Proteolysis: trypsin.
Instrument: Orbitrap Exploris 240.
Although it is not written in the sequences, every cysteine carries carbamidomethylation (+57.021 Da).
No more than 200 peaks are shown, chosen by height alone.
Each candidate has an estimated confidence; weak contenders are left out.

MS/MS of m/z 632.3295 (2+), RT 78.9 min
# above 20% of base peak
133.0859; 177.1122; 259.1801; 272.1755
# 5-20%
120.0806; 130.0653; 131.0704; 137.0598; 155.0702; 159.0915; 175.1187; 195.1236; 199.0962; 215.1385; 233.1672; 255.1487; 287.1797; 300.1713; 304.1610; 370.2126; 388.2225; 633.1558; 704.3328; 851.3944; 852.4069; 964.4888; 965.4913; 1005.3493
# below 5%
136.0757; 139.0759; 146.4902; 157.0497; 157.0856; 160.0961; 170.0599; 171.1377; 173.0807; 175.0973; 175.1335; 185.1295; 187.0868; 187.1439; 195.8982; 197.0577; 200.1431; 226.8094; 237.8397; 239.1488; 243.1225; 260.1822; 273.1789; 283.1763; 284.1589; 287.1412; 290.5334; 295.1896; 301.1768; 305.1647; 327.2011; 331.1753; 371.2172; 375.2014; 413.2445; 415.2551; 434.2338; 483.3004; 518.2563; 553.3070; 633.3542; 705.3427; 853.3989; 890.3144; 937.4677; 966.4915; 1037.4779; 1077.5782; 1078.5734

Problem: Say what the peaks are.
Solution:
y1	175.1187
y2	304.1610
y4	518.2563
y5	704.3328
y6	851.3944
y7	964.4888
y8	1077.5782
b2	300.1713
a2	272.1755
imm F	120.0806
imm W	159.0915
imm W isotope	160.0961
a2 isotope	273.1789
b2 isotope	301.1768
y2 isotope	305.1647
y5 isotope	705.3427
y7 isotope	965.4913
y7 2nd isotope	966.4915

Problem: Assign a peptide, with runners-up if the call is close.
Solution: WLIFWVDER [0.99]